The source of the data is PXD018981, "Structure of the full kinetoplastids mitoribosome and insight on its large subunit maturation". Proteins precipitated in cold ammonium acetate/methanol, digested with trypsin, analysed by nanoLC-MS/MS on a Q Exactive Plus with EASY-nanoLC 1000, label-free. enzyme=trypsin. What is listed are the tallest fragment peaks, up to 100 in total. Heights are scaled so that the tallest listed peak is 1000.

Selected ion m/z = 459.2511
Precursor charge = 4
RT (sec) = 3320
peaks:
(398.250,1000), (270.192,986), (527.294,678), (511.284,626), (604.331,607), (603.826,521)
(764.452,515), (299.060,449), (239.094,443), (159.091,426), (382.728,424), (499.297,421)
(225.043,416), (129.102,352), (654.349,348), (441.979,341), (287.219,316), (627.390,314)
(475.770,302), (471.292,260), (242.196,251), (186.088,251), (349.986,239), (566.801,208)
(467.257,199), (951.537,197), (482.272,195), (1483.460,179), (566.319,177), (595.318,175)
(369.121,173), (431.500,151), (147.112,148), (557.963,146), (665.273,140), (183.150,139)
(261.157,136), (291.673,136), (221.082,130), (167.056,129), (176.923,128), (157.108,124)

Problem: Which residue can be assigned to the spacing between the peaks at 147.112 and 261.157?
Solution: Gap of 114.045 observed, consistent with residue mass 114.043 for asparagine (N).

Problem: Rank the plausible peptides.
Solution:
#1 RLQETGQAWHRPINK [firm, 99%]

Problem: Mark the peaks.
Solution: 147.112 y1, 261.157 y2, 471.292 y4, 627.390 y5, 764.452 y6, 382.728 y6++, 475.770 y7++, 511.284 y8++, 603.826 y10++, 654.349 y11++, 270.192 b2, 398.250 b3, 527.294 b4, 129.102 y1-H2O, 467.257 y7-NH3++, 566.801 y9-NH3++, 595.318 y10-NH3++, 242.196 a2, 499.297 a4, 186.088 int(GQ), 159.091 W immonium, 604.331 y10++ isotope

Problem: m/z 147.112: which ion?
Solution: The identity of the m/z 147.112 peak is y1: the last residue (K), charge 1+.

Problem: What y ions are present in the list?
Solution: y1, y2, y4, y5, y6, y7, y8, y10 and y11.

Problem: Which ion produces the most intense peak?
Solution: At m/z 398.250 the ion is b3, which denotes the first 3 residues (RLQ), charge 1+.

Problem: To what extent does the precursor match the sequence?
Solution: The calculated m/z equals 459.2512; accordingly, the error equals -0.3 ppm.